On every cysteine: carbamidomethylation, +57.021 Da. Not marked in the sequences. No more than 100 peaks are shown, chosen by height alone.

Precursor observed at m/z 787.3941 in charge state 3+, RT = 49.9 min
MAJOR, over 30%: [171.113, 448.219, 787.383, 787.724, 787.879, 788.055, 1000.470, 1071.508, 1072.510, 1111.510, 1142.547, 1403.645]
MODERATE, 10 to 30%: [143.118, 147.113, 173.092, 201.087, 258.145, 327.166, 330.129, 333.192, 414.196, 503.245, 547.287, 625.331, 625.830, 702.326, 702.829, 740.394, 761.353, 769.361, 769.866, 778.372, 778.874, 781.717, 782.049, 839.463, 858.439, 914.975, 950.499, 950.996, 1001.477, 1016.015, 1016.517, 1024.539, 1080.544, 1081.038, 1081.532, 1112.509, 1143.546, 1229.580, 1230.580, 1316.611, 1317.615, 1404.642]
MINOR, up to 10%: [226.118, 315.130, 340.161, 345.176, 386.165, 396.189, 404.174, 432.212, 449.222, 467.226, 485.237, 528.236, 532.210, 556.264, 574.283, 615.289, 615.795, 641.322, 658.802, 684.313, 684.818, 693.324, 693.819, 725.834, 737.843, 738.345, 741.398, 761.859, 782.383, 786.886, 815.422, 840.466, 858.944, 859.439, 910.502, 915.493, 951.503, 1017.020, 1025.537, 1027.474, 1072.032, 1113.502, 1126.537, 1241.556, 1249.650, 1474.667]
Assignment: AEEMALSHLEPQNAVVLHEDK
ID confidence: 90%
Formula: C101H162N28O35S | Calculated monoisotopic mass: 2359.1478 Da | Explained intensity: 32% | Cleavages seen: 13 of 20 | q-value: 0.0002
Peak identities:
mz,ion
1111.510,b10
625.331,y11²⁺
201.087,b2
950.499,y17²⁺
625.830,y11²⁺ isotope
1016.015,y18²⁺
1112.509,b10 isotope
173.092,a2
1080.544,y19²⁺
330.129,b3
1081.038,y19²⁺ isotope
147.113,y1
740.394,y6
950.996,y17²⁺ isotope
1024.539,y9
1016.517,y18²⁺ isotope
839.463,y7
761.353,b14²⁺
914.975,y16²⁺
1081.532,y19²⁺ 2nd isotope
781.717,precursor-NH3³⁺
782.049,precursor-NH3³⁺ isotope
858.439,y15²⁺
1017.020,y18²⁺ 2nd isotope
782.383,precursor-NH3³⁺ 2nd isotope
641.322,y5
467.226,SHLE internal
761.859,b14²⁺ isotope
1249.650,y11
858.944,y15²⁺ isotope
910.502,y8
840.466,y7 isotope
951.503,y17²⁺ 2nd isotope
528.236,y4
741.398,y6 isotope
1072.032,y19-NH3²⁺
532.210,b5
556.264,b10²⁺
725.834,b13²⁺
1025.537,y9 isotope
859.439,y15²⁺ 2nd isotope
340.161,PQN internal

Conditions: The specimen is from Schizosaccharomyces pombe. Sample details: strain: h- cwf28-TAP::KanMX4; genotype: Cwf28 C-terminally TAP-tagged; material: tandem affinity purification eluate from cells; treatment: bait: Cwf28-TAP; medium: YE + 5S, 32 °C; extract: tandem affinity purification, tryptic digest. Enzymatic digestion was performed using trypsin. Acquisition: HCD on LTQ Orbitrap Elite.